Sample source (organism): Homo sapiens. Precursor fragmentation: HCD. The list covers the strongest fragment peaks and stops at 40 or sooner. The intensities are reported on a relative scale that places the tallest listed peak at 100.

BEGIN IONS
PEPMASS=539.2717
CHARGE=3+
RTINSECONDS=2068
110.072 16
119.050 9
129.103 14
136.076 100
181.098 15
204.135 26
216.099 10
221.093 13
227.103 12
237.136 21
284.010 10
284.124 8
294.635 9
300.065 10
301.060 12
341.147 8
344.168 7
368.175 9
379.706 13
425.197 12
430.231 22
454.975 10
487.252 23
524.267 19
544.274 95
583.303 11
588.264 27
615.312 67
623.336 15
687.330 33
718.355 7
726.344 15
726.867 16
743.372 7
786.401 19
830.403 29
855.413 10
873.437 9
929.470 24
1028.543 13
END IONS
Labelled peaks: 204.135: y2, 430.231: y4, 487.252: y5, 544.274: y6, 615.312: y7, 743.372: y8, 830.403: y9, 929.470: y10, 1028.543: y11, 583.303: y12 2+, 726.867: y15 2+, 221.093: b2, 588.264: b5, 294.635: b5 2+, 687.330: b6, 344.168: b6 2+, 786.401: b7, 873.437: b8, 129.103: y1-H2O, 726.344: y8-NH3, 718.355: y15-NH3 2+, 855.413: b8-H2O, 216.099: SQ internal, 227.103: PE internal, 237.136: VH internal, 284.124: GPE internal, 341.147: GGPE internal, 368.175: MVH internal, 425.197: GMVH internal, 110.072: immonium H, 136.076: immonium Y
Ranking:
#1 YGMVHVVSQAGGPEGK, 0.99
Elemental formula: C70H110N20O22S
Mass error: +6.7 ppm
Share of listed intensity explained: 86%
Cleavages seen: 12 of 15
Species: Homo sapiens
Neutral mass: 1614.793 Da
Residues the ladder does not order: M3-V4, P13-E14, G15-K16